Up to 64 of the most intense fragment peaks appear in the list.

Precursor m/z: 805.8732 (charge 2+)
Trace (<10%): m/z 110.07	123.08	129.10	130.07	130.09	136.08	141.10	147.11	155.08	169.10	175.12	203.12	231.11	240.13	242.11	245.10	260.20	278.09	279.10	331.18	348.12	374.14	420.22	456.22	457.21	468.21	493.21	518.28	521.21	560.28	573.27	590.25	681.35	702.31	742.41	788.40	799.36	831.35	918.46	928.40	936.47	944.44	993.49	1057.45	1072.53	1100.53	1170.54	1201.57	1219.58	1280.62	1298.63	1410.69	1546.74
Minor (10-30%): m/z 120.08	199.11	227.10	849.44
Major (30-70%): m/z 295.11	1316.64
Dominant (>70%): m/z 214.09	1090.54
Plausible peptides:
- FM[Oxidation]PEPGSPAYEELK, probability 99%
PTMs: oxidation on M2
Elemental formula: C73H107N15O24S
Error: -1.0 ppm
Bonds covered: 10 of 13
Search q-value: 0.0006
Protein match: Lipoxygenase (9-lox, R4S2V6)
Position in protein: 738-751
Observed mass: 1609.732 Da
Stretches of unproven order: F1-M2, P8-A9
Identified fragments: 120.08 imm. F | 129.10 y1-H2O | 130.09 y1-NH3 | 136.08 imm. Y | 141.10 internal-PA-CO | 147.11 y1 | 155.08 internal-PG | 169.10 internal-PA | 199.11 internal-PE-CO | 227.10 internal-PE | 231.11 b2-CH4SO | 242.11 internal-PGS | 245.10 internal-M[Oxidation]P | 260.20 y2 | 295.11 b2 | 374.14 internal-M[Oxidation]PE | 457.21 b4-CH4SO | 468.21 internal-PEPGS | 493.21 a4 | 518.28 y4 | 521.21 b4 | 573.27 internal-PGSPAY | 590.25 internal-PAYEE | 681.35 y5 | 849.44 y7 | 918.46 y8-H2O | 936.47 y8 | 993.49 y9 | 1072.53 y10-H2O | 1090.54 y10 | 1201.57 y11-H2O | 1219.58 y11 | 1298.63 y12-H2O | 1316.64 y12

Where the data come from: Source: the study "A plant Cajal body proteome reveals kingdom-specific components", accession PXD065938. Source organism: Nicotiana benthamiana. The sample: material: leaf; extract: streptavidin-enriched biotinylated proteins; treatment: biotin labelling; method: Q Exactive HF, top7; pooled peak list. Enzymatic digestion was performed using trypsin. Where isotope peaks gave a fragment's charge, it was converted to its singly charged m/z.